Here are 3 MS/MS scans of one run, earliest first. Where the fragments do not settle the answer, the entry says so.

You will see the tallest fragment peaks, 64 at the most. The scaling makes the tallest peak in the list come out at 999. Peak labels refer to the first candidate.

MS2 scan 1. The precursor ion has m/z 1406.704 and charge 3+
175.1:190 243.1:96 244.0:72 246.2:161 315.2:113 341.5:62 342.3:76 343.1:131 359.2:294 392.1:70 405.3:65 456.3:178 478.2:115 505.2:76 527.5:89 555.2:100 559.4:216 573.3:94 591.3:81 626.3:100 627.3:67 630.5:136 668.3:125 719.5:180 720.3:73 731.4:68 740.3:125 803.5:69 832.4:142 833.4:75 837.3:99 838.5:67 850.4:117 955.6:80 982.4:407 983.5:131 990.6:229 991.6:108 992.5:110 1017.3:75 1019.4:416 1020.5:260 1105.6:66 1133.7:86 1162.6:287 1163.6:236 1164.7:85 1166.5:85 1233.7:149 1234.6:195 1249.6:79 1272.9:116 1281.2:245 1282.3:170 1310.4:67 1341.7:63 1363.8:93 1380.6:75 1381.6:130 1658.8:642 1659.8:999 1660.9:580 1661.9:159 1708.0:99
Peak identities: none
Match: none found

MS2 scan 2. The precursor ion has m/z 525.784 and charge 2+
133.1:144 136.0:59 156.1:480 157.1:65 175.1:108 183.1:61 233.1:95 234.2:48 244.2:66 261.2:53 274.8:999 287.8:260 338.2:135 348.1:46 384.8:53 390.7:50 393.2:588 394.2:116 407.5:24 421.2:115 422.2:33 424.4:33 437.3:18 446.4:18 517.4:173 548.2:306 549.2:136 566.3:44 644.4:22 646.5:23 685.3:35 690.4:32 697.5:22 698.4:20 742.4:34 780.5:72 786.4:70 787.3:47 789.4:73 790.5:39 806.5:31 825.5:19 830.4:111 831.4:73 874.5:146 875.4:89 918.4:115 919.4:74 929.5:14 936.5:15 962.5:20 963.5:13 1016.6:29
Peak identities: none
Match: not identified

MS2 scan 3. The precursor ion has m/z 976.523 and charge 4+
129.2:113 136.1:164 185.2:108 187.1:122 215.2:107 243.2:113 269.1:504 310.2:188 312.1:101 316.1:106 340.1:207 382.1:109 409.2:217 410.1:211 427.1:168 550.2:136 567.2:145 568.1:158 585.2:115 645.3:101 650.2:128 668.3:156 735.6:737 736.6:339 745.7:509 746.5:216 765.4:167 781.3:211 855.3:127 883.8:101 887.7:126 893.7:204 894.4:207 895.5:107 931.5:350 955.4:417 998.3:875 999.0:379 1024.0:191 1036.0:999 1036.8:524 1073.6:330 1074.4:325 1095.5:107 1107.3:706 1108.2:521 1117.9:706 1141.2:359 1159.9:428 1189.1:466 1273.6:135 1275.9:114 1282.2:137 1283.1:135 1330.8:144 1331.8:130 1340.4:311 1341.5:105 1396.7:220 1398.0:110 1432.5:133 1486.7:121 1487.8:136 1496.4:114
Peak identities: none
Match: no reliable match

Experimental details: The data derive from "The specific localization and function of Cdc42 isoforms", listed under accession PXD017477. Sample source (organism): Homo sapiens. Experimental condition: strain: HEK; material: cell lysate; extract: GFP-Trap immunoprecipitation, on-bead trypsin/LysC digest; time: 2 days after transfection. Digestion protease: trypsin. Spectra were recorded on Orbitrap Fusion using HCD fragmentation. The fragment scans are low resolution (about ±0.5 m/z).